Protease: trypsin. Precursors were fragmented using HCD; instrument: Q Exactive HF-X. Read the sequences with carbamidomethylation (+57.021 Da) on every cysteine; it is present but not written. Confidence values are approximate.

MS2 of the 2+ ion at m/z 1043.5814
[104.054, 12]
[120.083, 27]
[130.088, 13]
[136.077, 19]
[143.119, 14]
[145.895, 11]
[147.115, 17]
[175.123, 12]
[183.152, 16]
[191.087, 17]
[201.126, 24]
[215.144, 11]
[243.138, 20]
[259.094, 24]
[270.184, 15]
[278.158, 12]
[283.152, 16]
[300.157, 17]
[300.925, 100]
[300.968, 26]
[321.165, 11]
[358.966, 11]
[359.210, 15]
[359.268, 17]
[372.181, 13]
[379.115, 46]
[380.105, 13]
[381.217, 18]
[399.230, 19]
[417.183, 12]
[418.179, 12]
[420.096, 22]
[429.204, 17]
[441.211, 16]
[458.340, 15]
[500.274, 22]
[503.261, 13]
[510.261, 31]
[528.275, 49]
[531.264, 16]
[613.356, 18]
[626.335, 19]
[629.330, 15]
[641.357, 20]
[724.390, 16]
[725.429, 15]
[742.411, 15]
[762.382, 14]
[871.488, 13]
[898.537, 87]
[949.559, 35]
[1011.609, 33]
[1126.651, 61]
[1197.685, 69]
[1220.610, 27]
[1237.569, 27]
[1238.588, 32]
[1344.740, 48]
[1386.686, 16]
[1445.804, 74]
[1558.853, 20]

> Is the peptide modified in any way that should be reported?
Negative.

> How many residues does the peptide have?
19 residues.

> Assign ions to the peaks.
120.083 imm(F), 130.088 y1-NH3, 147.115 y1, 243.138 internal IE, 259.094 internal EE, 270.184 b3, 300.157 internal GIE, 359.268 y3, 372.181 internal IEE, 381.217 b4-H2O, 399.230 b4, 429.204 internal GIEE, 458.340 y4, 500.274 a5, 510.261 b5-H2O, 528.275 b5, 641.357 b6, 724.390 b7-H2O, 742.411 b7, 898.537 y8, 1011.609 y9, 1126.651 y10, 1197.685 y11, 1344.740 y12, 1445.804 y13

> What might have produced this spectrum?
VGIEEITFADLPVEDVLVK, 0.99